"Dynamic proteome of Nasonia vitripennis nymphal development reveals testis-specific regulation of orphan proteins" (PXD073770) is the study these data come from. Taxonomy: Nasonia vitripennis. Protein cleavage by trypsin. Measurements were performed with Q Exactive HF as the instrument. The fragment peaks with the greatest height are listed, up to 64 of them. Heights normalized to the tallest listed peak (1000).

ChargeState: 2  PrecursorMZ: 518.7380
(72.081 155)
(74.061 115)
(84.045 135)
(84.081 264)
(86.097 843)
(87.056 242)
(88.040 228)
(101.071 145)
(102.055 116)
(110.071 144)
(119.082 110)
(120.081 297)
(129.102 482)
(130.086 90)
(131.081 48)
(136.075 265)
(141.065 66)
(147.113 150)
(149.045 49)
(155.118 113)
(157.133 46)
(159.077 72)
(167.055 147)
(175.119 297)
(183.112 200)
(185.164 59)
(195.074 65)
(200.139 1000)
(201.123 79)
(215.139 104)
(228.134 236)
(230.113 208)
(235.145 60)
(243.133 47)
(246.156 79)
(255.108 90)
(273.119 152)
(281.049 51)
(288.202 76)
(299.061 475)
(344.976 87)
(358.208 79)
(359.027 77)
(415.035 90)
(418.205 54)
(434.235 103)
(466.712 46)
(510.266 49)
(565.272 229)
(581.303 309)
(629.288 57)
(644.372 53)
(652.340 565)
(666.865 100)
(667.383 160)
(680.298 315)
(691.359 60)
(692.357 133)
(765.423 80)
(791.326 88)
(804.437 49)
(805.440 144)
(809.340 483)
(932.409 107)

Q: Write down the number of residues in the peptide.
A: Length: 8 residues.

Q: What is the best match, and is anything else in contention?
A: NLEDFNER (prob. 99%)

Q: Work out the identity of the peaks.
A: 175.119 y1, 418.205 y3, 565.272 y4, 680.298 y5, 809.340 y6, 228.134 b2, 791.326 y6-H2O, 87.056 a1, 200.139 a2, 84.045 E-H2O immonium, 86.097 L/I immonium, 88.040 D immonium, 102.055 E immonium, 120.081 F immonium
Further peaks fit a co-eluting peptide: GTNIAFSATR, 2+, precursor 519.27. Ions: 159.077 b2, 273.119 b3, 434.235 y4, 581.303 y5, 652.340 y6, 765.423 y7